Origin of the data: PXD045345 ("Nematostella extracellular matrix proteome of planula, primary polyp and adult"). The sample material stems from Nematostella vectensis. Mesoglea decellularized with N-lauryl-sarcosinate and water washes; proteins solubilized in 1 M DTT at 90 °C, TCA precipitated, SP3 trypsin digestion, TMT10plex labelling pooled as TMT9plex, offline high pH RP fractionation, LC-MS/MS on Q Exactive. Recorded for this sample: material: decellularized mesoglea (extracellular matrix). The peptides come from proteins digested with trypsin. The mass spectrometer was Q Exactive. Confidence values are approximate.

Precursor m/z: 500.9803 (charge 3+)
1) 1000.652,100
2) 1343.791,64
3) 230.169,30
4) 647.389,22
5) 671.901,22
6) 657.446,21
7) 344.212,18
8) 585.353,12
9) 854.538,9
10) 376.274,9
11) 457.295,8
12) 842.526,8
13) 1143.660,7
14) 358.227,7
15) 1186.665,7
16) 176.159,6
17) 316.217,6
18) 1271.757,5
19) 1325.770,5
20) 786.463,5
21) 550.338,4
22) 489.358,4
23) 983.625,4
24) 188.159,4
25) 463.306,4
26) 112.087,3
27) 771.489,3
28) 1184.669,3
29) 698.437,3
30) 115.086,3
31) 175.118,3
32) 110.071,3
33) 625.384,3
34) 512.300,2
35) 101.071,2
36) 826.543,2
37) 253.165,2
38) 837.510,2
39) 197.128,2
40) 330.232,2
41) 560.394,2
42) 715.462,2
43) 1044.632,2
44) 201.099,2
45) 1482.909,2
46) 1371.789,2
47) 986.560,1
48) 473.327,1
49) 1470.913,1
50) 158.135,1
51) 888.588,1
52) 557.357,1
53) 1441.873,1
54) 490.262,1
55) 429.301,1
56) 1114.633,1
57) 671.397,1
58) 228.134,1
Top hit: (tmt)-QVQIRPSSK(tmt) (0.99)
Mods: a TMT 6/10/11-plex tag on the N-terminus and a TMT 6/10/11-plex tag on K9; Chemical formula: C60[13C]8H119N17[15N]2O18; Theoretical neutral mass: 1499.9190 Da; Precursor mass error: +0.1 ppm; Bond coverage: 8 of 8; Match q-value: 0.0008; From protein: 40S ribosomal protein S15a (NEMVEDRAFT_v1g159589, A7RJV0); Residues: 24-32; Order not fixed by the main ion series: none
Explained peaks: 376.274 y1, 463.306 y2, 550.338 y3, 647.389 y4, 1044.632 y7, 358.227 b1, 457.295 b2, 585.353 b3, 698.437 b4, 854.538 b5, 786.463 y5-NH3, 837.510 b5-NH3, 330.232 a1, 429.301 a2, 557.357 a3, 826.543 a5, 101.071 Q immonium, 112.087 R-NH3 immonium, 230.169 tag ion